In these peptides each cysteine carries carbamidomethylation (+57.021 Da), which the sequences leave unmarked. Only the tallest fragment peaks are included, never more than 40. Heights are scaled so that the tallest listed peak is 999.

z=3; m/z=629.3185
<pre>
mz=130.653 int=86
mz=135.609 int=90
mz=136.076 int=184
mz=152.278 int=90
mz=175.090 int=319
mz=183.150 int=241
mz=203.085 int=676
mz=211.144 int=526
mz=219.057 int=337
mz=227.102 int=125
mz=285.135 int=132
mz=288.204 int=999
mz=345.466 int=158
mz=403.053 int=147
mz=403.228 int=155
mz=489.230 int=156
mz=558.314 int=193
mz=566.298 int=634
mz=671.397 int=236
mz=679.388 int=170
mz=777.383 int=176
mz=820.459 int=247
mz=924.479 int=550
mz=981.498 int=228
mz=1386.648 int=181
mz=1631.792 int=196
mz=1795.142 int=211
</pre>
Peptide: AMLPLYDTGSGTIYDLR - probable, 90%
Mods: none | Chemical formula: C84H132N20O27S | Precursor mass error: +2.4 ppm | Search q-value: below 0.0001 | Source protein: D-glucuronyl C5-epimerase (Glce, Q9EPS3) | Residues: 548-564
Ions assigned:
<pre>
mz=130.653 int=86 ?
mz=135.609 int=90 ?
mz=136.076 int=184 imm(Y)
mz=152.278 int=90 ?
mz=175.090 int=319 a2
mz=183.150 int=241 LP-CO internal
mz=203.085 int=676 b2
mz=211.144 int=526 LP internal
mz=219.057 int=337 ?
mz=227.102 int=125 ?
mz=285.135 int=132 ?
mz=288.204 int=999 y2
mz=345.466 int=158 ?
mz=403.053 int=147 ?
mz=403.228 int=155 y3
mz=489.230 int=156 ?
mz=558.314 int=193 ?
mz=566.298 int=634 y4
mz=671.397 int=236 ?
mz=679.388 int=170 y5
mz=777.383 int=176 y14-NH3^2
mz=820.459 int=247 ?
mz=924.479 int=550 y8
mz=981.498 int=228 y9
mz=1386.648 int=181 ?
mz=1631.792 int=196 ?
mz=1795.142 int=211 ?
</pre>

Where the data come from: Material from Mus musculus was analysed. Conditions of this sample: strain: CT26; tumor type: colorectal cancer; extract: membrane-enriched fraction. The proteins underwent trypsin digestion. Instrument: Q Exactive (fragmentation by HCD).